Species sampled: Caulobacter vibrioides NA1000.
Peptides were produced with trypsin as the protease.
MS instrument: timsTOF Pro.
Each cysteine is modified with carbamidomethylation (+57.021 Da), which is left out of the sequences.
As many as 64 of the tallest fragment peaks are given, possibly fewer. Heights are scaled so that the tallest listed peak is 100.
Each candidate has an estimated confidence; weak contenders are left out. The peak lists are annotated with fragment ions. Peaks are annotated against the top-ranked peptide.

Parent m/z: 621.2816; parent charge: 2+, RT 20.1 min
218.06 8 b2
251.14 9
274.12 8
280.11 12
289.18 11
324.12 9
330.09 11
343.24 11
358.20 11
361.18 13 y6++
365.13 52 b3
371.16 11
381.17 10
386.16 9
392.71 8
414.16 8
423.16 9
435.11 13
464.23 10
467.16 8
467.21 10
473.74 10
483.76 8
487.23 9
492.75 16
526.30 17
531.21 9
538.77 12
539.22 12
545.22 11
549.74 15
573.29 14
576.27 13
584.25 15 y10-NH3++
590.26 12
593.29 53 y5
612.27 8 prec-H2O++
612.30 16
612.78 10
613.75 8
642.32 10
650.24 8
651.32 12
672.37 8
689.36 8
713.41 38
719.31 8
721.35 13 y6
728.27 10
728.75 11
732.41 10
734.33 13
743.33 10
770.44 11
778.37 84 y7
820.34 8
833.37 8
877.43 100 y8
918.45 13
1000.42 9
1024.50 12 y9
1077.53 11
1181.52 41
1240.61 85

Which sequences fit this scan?
GCFVGQETTSR - 99%

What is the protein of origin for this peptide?
Aminomethyltransferase family protein (CCNA_00389, A0A0H3C3H4), residues 178 to 188.